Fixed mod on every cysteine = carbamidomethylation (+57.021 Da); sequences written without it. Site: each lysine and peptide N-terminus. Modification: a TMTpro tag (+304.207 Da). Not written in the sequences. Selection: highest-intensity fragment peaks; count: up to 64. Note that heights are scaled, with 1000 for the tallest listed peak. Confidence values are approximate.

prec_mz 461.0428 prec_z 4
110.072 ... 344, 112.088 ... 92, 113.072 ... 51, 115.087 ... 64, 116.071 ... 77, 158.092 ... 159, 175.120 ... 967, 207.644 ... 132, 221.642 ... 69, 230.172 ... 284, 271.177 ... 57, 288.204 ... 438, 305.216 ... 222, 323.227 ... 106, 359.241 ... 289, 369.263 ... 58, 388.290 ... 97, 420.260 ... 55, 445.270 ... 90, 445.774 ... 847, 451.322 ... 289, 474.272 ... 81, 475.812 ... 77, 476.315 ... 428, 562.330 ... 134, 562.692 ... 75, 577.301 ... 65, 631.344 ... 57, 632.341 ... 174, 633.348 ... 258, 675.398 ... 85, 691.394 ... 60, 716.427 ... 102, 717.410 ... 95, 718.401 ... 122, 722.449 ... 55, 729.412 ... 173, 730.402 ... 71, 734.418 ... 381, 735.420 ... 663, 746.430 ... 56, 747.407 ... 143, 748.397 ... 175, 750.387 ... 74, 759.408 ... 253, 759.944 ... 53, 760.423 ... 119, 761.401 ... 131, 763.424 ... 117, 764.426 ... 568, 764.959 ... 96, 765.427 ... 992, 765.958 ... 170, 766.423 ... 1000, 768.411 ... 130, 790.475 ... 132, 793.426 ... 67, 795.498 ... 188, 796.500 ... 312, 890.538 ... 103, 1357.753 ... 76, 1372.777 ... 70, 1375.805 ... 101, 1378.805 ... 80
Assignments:
y1+: 175.120
y5++: 445.774
b3++: 476.315
intact tag: 305.216
y1-NH3+: 158.092
y5+: 890.538
imm R-NH3: 112.088
b1++: 369.263
y3+: 722.449
Candidate: KVDPAKDR
How sure: 0.90
Elemental formula: C63[13C]21H144N16[15N]6O22
Precursor error: +3.7 ppm
Bonds covered: 4 of 7
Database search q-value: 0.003
Taxon: Mus musculus
Observed mass: 1840.142 Da
Stretches of unproven order: V2-D3, P4-A5, K6-D7

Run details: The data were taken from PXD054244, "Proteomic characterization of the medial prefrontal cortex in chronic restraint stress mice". This one is from Mus musculus. The sample: material: medial prefrontal cortex. Digested with trypsin. Data acquired on Orbitrap Fusion Lumos.